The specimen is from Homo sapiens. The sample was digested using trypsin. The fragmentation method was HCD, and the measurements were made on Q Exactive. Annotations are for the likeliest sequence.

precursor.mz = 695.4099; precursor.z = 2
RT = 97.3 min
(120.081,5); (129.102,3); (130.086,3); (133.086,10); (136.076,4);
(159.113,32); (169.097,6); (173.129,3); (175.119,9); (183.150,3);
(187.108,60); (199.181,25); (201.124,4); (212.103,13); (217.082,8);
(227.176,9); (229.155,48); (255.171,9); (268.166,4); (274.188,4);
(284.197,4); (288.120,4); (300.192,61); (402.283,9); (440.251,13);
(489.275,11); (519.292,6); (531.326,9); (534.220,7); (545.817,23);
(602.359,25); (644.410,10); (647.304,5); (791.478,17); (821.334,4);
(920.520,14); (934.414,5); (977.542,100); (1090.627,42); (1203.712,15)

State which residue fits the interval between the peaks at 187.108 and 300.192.
Taking the difference yields 113.084, in agreement with leucine or isoleucine (L/I), residue mass 113.084.

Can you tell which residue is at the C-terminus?
R (arginine).

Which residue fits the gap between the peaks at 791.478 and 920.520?
Spacing 129.042 -> glutamate (E), residue mass 129.043.

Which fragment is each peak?
175.119: y1+ +R
274.188: y2+ +V
402.283: y3+ +K
531.326: y4+ +E
644.410: y5+ +L
791.478: y6+ +F
920.520: y7+ +E
977.542: y8+ +G
489.275: y8++
1090.627: y9+ +I
545.817: y9++
1203.712: y10+ +L
602.359: y10++
187.108: b2+ +SV
300.192: b3+ +L
169.097: b2-H2O+
159.113: a2+
199.181: internal-LI-CO
227.176: internal-LI
284.197: internal-LIG
120.081: imm F

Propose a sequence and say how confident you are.
SVLIGEFLEKVR (prob. 0.99)

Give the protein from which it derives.
mRNA cap guanine-N(7) methyltransferase (RNMT, O43148), residues 181 to 192.